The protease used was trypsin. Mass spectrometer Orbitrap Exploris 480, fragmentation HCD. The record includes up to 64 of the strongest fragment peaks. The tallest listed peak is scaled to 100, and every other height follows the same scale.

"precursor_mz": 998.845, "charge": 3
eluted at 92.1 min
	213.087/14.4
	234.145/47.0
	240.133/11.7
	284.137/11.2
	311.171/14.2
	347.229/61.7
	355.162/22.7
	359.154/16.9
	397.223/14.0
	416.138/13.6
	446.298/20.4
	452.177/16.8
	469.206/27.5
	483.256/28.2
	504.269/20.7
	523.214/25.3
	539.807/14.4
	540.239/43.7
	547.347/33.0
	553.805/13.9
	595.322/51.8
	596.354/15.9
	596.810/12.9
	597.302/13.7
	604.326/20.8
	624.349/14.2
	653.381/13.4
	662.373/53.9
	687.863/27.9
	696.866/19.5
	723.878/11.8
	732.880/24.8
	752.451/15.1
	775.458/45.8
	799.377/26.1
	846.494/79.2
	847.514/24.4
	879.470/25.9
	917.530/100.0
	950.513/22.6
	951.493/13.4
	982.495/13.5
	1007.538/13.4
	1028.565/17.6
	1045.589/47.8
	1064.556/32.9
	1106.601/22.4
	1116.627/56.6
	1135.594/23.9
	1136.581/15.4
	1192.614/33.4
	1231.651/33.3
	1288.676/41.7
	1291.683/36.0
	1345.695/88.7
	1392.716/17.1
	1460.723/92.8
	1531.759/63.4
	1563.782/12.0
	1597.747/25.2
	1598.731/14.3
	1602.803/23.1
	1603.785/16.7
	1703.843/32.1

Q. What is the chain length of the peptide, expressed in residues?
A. 31 residues long.

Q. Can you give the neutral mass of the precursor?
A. A neutral mass of 2993.513 Da follows from (m/z − 1.00728) × 3.

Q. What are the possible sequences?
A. ANPDAAKPWIAGVTAADGGDAQAALDTVLSK [0.99]

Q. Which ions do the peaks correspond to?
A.
mz,ion
917.53,y_9
1460.72,y_15
1345.70,y_14
846.49,y_8
1531.76,y_16
347.23,y_3
1116.63,y_11
662.37,y_6
1045.59,y_10
234.15,y_2
775.46,y_7
540.24,b_6
1288.68,y_13
1291.68,b_13
1192.61,b_12
1231.65,y_12
547.35,y_5
1064.56,b_10
1703.84,y_18
483.26,internal PDAAK
687.86,b_14-H2O++
469.21,b_5
523.21,b_6-NH3
1135.59,b_11
1602.80,y_17
355.16,internal PDAA
446.30,y_4
696.87,b_14++
1028.57,y_10-NH3
1392.72,b_14
359.15,internal TAAD
452.18,b_5-NH3
213.09,internal PD
624.35,internal PWIAGV
397.22,internal PWI
596.81,b_12++
723.88,b_15-NH3++
284.14,internal PW

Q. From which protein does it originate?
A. Substrate-binding region of ABC-type glycine betaine transport system (Pden_1899, A1B3A0), residues 287 to 317.

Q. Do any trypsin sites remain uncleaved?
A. It has none.

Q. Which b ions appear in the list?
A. b5, b6, b10, b11, b12, b13 and b14.

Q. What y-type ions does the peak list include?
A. y2, y3, y4, y5, y6, y7, y8, y9, y10, y11, y12, y13, y14, y15, y16, y17 and y18.